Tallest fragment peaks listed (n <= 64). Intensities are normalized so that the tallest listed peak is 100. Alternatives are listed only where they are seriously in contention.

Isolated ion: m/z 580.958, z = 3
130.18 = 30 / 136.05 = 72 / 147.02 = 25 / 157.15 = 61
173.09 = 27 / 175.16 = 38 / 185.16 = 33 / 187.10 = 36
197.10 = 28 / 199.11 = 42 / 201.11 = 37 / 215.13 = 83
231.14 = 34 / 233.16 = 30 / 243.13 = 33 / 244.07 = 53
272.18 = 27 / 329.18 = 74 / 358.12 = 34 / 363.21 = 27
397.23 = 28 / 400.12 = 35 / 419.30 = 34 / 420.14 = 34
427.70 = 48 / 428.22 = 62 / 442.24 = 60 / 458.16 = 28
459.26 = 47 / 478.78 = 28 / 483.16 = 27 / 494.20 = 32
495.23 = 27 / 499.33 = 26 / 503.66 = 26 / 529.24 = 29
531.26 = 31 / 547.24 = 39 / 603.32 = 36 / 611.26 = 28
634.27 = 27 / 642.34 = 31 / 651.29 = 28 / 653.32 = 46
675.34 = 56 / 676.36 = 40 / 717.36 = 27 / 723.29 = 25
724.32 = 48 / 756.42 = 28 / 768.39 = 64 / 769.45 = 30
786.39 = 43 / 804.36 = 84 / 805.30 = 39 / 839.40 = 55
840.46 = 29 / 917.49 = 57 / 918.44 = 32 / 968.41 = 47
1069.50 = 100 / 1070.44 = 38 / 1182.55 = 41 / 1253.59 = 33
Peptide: MDGAIAITEADGHIQAK
Posterior probability: 99%
Mods: none
Theoretical neutral mass: 1739.8512 Da
Explained intensity: 23%
Bond coverage: 9 of 16
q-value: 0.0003
Labelled peaks:
130.18 = 30 "unknown" / 136.05 = 72 "unknown" / 147.02 = 25 "y1" / 157.15 = 61 "unknown"
173.09 = 27 "unknown" / 175.16 = 38 "unknown" / 185.16 = 33 "unknown" / 187.10 = 36 "unknown"
197.10 = 28 "unknown" / 199.11 = 42 "unknown" / 201.11 = 37 "unknown" / 215.13 = 83 "unknown"
231.14 = 34 "unknown" / 233.16 = 30 "unknown" / 243.13 = 33 "unknown" / 244.07 = 53 "unknown"
272.18 = 27 "unknown" / 329.18 = 74 "unknown" / 358.12 = 34 "unknown" / 363.21 = 27 "unknown"
397.23 = 28 "unknown" / 400.12 = 35 "unknown" / 419.30 = 34 "unknown" / 420.14 = 34 "y8++"
427.70 = 48 "unknown" / 428.22 = 62 "unknown" / 442.24 = 60 "unknown" / 458.16 = 28 "unknown"
459.26 = 47 "y4" / 478.78 = 28 "unknown" / 483.16 = 27 "unknown" / 494.20 = 32 "unknown"
495.23 = 27 "unknown" / 499.33 = 26 "unknown" / 503.66 = 26 "unknown" / 529.24 = 29 "unknown"
531.26 = 31 "unknown" / 547.24 = 39 "unknown" / 603.32 = 36 "unknown" / 611.26 = 28 "unknown"
634.27 = 27 "unknown" / 642.34 = 31 "unknown" / 651.29 = 28 "unknown" / 653.32 = 46 "y6"
675.34 = 56 "unknown" / 676.36 = 40 "unknown" / 717.36 = 27 "unknown" / 723.29 = 25 "unknown"
724.32 = 48 "unknown" / 756.42 = 28 "unknown" / 768.39 = 64 "y7" / 769.45 = 30 "y7 13C"
786.39 = 43 "unknown" / 804.36 = 84 "unknown" / 805.30 = 39 "unknown" / 839.40 = 55 "y8"
840.46 = 29 "y8 13C" / 917.49 = 57 "unknown" / 918.44 = 32 "unknown" / 968.41 = 47 "y9"
1069.50 = 100 "y10" / 1070.44 = 38 "y10 13C" / 1182.55 = 41 "y11" / 1253.59 = 33 "y12"

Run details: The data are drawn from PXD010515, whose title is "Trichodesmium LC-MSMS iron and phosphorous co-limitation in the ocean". The origin of the sample is Trichodesmium erythraeum IMS101. The sample: strain: IMS101. For digestion, trypsin was used. Measurements were performed with Orbitrap Fusion as the instrument. Fragment masses are of low resolution, good to about 0.5 m/z.